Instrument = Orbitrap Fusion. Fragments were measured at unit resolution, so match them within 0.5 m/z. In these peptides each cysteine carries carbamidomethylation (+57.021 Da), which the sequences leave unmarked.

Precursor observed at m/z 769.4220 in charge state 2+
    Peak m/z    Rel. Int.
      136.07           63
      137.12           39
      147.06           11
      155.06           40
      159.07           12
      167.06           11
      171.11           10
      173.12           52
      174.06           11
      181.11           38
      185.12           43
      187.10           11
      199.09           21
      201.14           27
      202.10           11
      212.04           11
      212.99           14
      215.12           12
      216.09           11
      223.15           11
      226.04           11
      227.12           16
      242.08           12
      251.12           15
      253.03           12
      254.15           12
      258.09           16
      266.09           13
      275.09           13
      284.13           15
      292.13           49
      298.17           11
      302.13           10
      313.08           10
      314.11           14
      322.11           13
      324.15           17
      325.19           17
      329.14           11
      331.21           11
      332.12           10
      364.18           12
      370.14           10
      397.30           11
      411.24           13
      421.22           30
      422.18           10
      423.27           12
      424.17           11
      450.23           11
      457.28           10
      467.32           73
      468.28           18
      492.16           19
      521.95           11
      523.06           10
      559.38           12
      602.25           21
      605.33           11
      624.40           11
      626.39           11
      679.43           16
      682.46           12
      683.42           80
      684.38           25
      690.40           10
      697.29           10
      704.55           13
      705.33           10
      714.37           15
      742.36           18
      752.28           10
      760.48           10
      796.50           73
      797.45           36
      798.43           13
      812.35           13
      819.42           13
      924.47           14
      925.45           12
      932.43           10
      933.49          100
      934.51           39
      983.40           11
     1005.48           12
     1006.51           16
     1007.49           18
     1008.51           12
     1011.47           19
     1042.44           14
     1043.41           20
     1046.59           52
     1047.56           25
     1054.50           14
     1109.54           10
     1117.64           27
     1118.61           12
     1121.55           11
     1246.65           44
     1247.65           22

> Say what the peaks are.
185.12: y1, 298.17: y2, 411.24: y3, 626.39: y5, 683.42: y6, 796.50: y7, 933.49: y8, 467.32: y8(2+), 1046.59: y9, 1117.64: y10, 559.38: y10(2+), 1246.65: y11, 292.13: b2, 421.22: b3, 492.16: b4, 605.33: b5, 742.36: b6, 275.09: b2-17, 1109.54: b10-18, 760.48: precursor-18(2+), 422.18: b3 iso1, 684.38: y6 iso1, 797.45: y7 iso1, 934.51: y8 iso1, 1047.56: y9 iso1, 1118.61: y10 iso1, 1247.65: y11 iso1

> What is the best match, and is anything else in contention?
1. YQEALHLGSQLLR[+10.0083] (prob. 0.99)